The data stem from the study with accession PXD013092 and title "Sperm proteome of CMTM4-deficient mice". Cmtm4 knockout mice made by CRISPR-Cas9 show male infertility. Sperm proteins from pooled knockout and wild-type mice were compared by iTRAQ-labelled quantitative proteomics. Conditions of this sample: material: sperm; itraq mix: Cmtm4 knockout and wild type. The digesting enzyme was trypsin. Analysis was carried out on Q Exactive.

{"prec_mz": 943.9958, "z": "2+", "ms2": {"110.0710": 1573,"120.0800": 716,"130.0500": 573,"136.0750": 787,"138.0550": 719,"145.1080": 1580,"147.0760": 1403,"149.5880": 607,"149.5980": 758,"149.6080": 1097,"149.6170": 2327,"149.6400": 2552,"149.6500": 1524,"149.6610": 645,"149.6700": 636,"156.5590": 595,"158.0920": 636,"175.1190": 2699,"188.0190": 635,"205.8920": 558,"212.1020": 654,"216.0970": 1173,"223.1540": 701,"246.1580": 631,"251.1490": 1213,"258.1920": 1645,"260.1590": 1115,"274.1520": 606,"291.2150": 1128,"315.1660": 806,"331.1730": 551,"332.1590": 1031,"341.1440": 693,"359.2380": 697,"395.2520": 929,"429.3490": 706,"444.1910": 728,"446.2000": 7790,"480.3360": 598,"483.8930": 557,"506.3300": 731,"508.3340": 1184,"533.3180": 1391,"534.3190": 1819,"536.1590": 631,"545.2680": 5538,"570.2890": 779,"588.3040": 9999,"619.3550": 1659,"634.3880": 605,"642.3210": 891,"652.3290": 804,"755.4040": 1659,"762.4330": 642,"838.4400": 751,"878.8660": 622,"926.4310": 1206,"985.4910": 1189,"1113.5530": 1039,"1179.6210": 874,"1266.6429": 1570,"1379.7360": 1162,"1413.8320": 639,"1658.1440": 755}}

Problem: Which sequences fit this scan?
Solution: [+144.1021]-GEDVPLTEQTVSQVLQ, secure

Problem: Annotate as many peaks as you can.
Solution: y1-NH3 (130.05) | cleaved tag (145.11) | y1 (147.08) | y2 (260.16) | internal-VSQ (315.17) | b2 (331.17) | b3 (446.20) | b4 (545.27) | b5 (642.32) | b6 (755.40) | b7-H2O (838.44) | b8 (985.49) | b9 (1113.55)

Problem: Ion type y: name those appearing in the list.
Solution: y1 and y2.

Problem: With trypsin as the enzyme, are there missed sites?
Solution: No site was missed.